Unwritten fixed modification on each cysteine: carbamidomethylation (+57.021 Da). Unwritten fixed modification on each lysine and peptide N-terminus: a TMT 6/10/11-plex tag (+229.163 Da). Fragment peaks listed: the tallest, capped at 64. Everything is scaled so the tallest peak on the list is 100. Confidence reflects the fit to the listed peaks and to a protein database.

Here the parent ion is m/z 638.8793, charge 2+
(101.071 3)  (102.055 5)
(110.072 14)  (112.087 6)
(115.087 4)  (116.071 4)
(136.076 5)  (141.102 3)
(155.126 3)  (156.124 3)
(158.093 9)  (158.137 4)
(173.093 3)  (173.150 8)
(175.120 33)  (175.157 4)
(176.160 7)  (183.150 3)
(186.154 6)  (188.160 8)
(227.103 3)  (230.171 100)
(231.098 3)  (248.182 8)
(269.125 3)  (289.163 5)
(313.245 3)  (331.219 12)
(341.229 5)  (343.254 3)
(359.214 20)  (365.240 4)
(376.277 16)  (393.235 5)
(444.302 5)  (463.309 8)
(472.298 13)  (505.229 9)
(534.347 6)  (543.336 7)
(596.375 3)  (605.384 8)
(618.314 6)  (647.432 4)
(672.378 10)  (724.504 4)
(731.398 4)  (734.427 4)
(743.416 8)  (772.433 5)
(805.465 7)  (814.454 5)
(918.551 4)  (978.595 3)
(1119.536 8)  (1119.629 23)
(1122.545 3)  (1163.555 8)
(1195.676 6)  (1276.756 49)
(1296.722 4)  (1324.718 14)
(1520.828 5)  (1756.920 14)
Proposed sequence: ELAEAASK - very high, 99%
Monoisotopic mass: 1275.7440 Da
Error: +0.0 ppm
Intensity explained: 49%
Backbone bonds with an ion: 7 of 7
Neutral mass: 1275.744 Da
Ions assigned: y1 376.277 | y2 463.309 | y3 534.347 | y4 605.384 | y5 734.427 | y6 805.465 | y7 918.551 | b1 359.214 | b2 472.298 | b3 543.336 | b4 672.378 | b5 743.416 | b6 814.454 | a1 331.219 | a2 444.302 | parent 1276.756 | immonium E 102.055 | intact tag 230.171

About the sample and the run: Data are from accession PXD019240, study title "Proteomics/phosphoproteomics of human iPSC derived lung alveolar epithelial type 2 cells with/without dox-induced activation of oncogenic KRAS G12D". Sampled organism(s): Homo sapiens. Sample conditions: strain: iPSC line with NKX2-1 GFP and SFTPC tdTomato reporters; material: iPSC-derived alveolar epithelial type 2 cells; genotype: doxycycline-inducible KRAS G12D in AAVS1; extract: whole proteome; tmt mix: doxycycline vs vehicle. The digest was prepared with trypsin. Run on Q Exactive HF-X. The peak lists were processed by MaxQuant, which moves fragments of known charge to their 1+ m/z.